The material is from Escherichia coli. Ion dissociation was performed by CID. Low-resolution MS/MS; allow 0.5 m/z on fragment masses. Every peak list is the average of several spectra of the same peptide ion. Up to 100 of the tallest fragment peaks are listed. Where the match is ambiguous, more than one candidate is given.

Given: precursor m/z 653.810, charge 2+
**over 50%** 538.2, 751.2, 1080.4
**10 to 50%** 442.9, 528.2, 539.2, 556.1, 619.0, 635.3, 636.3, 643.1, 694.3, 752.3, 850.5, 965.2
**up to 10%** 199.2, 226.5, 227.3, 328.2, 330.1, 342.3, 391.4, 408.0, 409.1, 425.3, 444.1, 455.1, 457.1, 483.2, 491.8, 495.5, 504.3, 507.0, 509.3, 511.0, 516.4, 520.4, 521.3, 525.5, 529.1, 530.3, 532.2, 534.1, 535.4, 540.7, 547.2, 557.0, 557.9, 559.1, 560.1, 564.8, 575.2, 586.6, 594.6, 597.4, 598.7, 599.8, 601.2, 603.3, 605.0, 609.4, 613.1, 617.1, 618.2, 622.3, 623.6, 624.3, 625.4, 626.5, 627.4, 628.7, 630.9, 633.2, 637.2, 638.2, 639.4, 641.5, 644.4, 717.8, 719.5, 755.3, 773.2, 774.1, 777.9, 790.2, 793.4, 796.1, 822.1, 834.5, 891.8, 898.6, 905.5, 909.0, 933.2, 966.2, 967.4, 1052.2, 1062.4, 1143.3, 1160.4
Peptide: LIDDVGC(cam)C(cam)NLK (high)
PTMs: carbamidomethylation on C7 and carbamidomethylation on C8 | Calculated monoisotopic mass: 1305.6057 Da | Explained intensity: 60% | Bonds covered: 8 of 10 | Protein: Hydroxypyruvate isomerase (hyi, P30147) | Species: Escherichia coli
Marked peaks:
199.2  a2
457.1  b4
528.2  a5
534.1  y4
538.2  b5-H2O
539.2  b5-H2O M+1
540.7  y9²⁺
556.1  b5
557.0  b5 M+1
613.1  b6
694.3  y5
751.2  y6
752.3  y6 M+1
773.2  b7
850.5  y7
933.2  b8
965.2  y8
966.2  y8 M+1
1062.4  y9-H2O
1080.4  y9
1143.3  b10-NH3
1160.4  b10